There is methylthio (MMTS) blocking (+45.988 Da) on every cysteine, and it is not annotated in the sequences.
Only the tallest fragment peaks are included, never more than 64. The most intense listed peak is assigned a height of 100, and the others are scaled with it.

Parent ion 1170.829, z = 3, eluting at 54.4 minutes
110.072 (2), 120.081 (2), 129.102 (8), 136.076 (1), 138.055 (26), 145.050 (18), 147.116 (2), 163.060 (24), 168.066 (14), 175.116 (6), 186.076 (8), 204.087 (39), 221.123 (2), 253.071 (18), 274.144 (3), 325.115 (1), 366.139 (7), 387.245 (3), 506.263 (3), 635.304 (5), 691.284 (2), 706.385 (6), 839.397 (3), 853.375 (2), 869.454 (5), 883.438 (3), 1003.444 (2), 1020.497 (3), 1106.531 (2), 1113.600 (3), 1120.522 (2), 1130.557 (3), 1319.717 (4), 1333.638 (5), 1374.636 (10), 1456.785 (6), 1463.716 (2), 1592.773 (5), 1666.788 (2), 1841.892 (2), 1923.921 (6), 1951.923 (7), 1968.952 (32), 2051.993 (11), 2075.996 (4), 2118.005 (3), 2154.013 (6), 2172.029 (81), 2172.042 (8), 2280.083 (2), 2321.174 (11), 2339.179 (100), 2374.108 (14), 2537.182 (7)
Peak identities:
* 120.081 = imm. F
* 136.076 = imm. Y
* 138.055 = HexNAc fragment oxonium
* 168.066 = HexNAc-2H2O oxonium
* 175.116 = y1
* 186.076 = HexNAc-H2O oxonium
* 204.087 = HexNAc oxonium
* 366.139 = HexHexNAc oxonium
* 506.263 = b4
* 635.304 = b5
* 706.385 = y6
* 839.397 = b7
* 869.454 = y7
* 1130.557 = y9
* 1463.716 = y12
* 1592.773 = y13
* 1968.952 = Y0
* 2172.029 = Y1
* 2537.182 = Y3
ID: TFKEEGFFN[Glycan:HexNAc2Hex7]YSTMLVR isolated at M+1
Match confidence: probable, 90%
Molecular formula: C149H229N23O71S; Calculated mass: 3508.4736 Da; Matched intensity: 46%; Backbone bonds with an ion: 7 of 15; Measured neutral mass: 3509.465 Da (M+1 peak); Order not shown by the fragments: T1-K3, G6-F7, F8-N9, S11-V15

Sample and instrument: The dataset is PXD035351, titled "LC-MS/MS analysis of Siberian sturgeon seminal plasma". The sample material stems from Acipenser baerii. Sample conditions: material: seminal plasma; treatment: LH-RH injection. Cleavage enzyme: trypsin. Run on Orbitrap Exploris 480.